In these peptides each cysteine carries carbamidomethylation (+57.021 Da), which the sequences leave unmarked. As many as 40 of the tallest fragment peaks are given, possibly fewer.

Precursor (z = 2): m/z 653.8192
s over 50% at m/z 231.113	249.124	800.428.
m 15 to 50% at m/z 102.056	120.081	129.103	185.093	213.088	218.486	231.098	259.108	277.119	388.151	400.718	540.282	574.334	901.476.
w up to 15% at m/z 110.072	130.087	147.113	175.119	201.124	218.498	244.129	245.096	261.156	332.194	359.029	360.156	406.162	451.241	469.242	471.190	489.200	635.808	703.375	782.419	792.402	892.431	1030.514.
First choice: EFETPEK(gg)ANK, 99%
Modifications: a diglycine remnant of ubiquitin on K7
Calculated mass: 1305.6201 Da
Precursor mass error: +2.9 ppm
Intensity explained: 76%
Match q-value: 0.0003
Protein: Nucleolar protein 58 (NOP58, Q9Y2X3)
Organism: Homo sapiens
Observed mass: 1305.624 Da
Residues whose order the peaks leave open: E1-F2
What each peak is: {"a1": 102.056, "imm(F)": 120.081, "y1-H2O": 129.103, "y1-NH3": 130.087, "y1": 147.113, "int. ET-H2O": 213.088, "int. ET": 231.098, "y2-NH3": 244.129, "a2": 249.124, "b2-H2O": 259.108, "y2": 261.156, "b2": 277.119, "y3": 332.194, "b3-H2O": 388.151, "y6(2+)": 400.718, "b3": 406.162, "y7(2+)": 451.241, "int. PEK(gg)": 469.242, "b4-H2O": 489.200, "int. PEK(gg)A": 540.282, "y4": 574.334, "y5": 703.375, "y6-H2O": 782.419, "y6": 800.428, "y7": 901.476, "y8": 1030.514}

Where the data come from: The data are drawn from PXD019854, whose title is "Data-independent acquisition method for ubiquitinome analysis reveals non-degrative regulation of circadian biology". Biological source: Homo sapiens. The sample: strain: U2OS; material: cells; treatment: MG132 (proteasome inhibitor); dose: 10 µM; time: 4 h; medium: DMEM with 10% fetal bovine serum; extract: diGly (K-ε-GG) antibody enrichment; fraction: pool P2. The enzyme used for digestion was trypsin. Fragmentation by HCD; spectra measured on Q Exactive.